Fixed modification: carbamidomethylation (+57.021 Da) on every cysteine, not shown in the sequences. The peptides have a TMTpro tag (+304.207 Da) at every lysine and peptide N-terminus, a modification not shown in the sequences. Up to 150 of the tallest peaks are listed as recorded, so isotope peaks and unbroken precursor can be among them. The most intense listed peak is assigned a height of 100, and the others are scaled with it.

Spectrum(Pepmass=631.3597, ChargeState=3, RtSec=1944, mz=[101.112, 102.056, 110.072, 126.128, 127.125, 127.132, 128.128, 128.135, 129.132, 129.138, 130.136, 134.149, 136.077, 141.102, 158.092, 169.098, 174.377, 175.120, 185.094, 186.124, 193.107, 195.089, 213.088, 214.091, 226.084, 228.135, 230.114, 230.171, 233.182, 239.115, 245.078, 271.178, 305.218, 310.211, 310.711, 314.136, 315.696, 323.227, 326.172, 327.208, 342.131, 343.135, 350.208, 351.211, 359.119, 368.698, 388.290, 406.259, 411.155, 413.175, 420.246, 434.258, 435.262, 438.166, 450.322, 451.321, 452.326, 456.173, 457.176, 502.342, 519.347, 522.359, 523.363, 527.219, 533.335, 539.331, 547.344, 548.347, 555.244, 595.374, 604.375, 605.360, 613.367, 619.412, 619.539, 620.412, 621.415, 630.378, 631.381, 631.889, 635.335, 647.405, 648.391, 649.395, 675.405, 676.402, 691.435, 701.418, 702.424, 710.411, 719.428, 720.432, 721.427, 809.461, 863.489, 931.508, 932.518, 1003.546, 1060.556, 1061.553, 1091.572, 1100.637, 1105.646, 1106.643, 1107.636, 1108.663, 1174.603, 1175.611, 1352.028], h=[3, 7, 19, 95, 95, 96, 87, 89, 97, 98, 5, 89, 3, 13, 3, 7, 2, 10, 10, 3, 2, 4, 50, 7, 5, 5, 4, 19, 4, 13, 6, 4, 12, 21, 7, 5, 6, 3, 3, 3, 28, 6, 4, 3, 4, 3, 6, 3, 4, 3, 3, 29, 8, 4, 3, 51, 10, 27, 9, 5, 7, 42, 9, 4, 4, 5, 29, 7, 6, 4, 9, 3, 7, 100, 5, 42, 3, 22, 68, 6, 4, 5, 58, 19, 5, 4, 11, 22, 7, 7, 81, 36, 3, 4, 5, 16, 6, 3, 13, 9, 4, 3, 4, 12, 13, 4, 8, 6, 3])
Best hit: ELTAPDENVPAK
Confidence in the match: 99%
Molecular formula: C71[13C]14H140N16[15N]4O27
Monoisotopic mass: 1891.0548 Da
Precursor mass error: +1.3 ppm
Intensity explained: 81%
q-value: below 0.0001
Protein match: DNA topoisomerase 1 (Top1, Q04750)
Location: 606-617
Protein's organism: Mus musculus
Residues the ladder does not order: P5-D6
Labelled peaks: Imm-E at 102.056 | reporter ion at 126.128 | reporter ion at 127.125 | reporter ion at 127.132 | reporter ion at 128.128 | reporter ion at 128.135 | reporter ion at 129.132 | reporter ion at 129.138 | reporter ion at 130.136 | reporter ion at 134.149 | int AP-CO at 141.102 | int AP at 169.098 | int PD-CO at 185.094 | int PD at 213.088 | int PD M+1 at 214.091 | int DE at 245.078 | tag ion at 305.218 | y3^2 at 310.211 | y3^2 M+1 at 310.711 | int PDE at 342.131 | int PDE M+1 at 343.135 | int DEN at 359.119 | a1 at 406.259 | b1 at 434.258 | b1 M+1 at 435.262 | y1 at 451.321 | y1 M+1 at 452.326 | int PDEN at 456.173 | int PDEN M+1 at 457.176 | a2 at 519.347 | y2 at 522.359 | y2 M+1 at 523.363 | b2 at 547.344 | b2 M+1 at 548.347 | int PDENV at 555.244 | y3 at 619.412 | y3 M+1 at 620.412 | y3 M+2 at 621.415 | b3 at 648.391 | b3 M+1 at 649.395 | a4 at 691.435 | b4-H2O at 701.418 | b4-H2O M+1 at 702.424 | b4 at 719.428 | b4 M+1 at 720.432 | b6 at 931.508 | b6 M+1 at 932.518 | b7 at 1060.556 | b7 M+1 at 1061.553 | b8 at 1174.603 | b8 M+1 at 1175.611

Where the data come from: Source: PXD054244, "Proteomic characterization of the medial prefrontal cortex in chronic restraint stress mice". The origin of the sample is Mus musculus. The sample: material: medial prefrontal cortex. Enzymatic digestion was performed using trypsin. Instrument for these spectra: Orbitrap Fusion Lumos.